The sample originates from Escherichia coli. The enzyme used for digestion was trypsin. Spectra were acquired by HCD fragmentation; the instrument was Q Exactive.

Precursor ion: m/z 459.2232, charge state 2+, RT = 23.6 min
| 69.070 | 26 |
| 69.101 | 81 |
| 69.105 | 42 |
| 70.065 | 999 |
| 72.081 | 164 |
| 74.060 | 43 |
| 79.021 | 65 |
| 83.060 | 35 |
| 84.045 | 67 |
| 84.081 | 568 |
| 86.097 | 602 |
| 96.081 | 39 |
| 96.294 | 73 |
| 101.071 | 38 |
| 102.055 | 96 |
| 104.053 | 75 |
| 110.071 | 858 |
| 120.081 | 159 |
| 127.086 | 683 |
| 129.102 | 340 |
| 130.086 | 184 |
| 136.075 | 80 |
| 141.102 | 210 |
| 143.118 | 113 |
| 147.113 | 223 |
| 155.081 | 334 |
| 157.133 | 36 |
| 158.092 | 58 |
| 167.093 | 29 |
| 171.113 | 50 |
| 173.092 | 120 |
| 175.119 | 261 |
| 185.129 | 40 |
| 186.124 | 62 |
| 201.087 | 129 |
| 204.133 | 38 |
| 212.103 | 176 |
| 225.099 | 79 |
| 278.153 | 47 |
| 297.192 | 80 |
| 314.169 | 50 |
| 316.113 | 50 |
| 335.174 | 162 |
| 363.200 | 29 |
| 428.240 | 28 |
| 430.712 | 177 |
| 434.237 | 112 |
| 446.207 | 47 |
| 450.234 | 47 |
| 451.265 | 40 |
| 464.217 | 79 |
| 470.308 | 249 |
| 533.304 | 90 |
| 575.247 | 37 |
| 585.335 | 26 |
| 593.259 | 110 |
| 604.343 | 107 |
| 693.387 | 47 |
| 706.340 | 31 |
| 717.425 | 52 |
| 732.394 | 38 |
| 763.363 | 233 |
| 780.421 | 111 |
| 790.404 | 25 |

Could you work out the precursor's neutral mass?
The calculation (m/z − 1.00728) × 2 returns 916.432 Da.

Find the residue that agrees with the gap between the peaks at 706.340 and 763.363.
The gap is 57.023, which matches glycine (G), residue mass 57.021.

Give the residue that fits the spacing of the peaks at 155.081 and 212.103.
Measured gap 57.022 versus residue mass 57.021: a match to glycine (G).

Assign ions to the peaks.
70.065 [imm. P], 84.045 [imm. E-H2O], 84.081 [imm. K-NH3], 86.097 [imm. L/I], 102.055 [imm. E], 104.053 [imm. M], 127.086 [a2+], 129.102 [y1-H2O+], 130.086 [y1-NH3+], 143.118 [int(GL-CO)], 147.113 [y1+], 155.081 [b2+], 171.113 [int(GL)], 212.103 [b3+], 278.153 [y2+], 316.113 [int(EEG)], 335.174 [y3+], 430.712 [y8++], 446.207 [y4-H2O+], 464.217 [y4+], 575.247 [y5-H2O+], 593.259 [y5+], 706.340 [y6+], 763.363 [y7+]

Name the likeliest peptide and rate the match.
GPGLEEGMK, 99%

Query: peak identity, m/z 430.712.
The identity of the m/z 430.712 peak is y8++: the last 8 residues (PGLEEGMK), charge 2+.

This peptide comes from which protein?
2-dehydro-3-deoxyphosphooctonate aldolase (kdsA, Q8XDE7), residues 71 to 79.

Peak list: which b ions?
b2 and b3.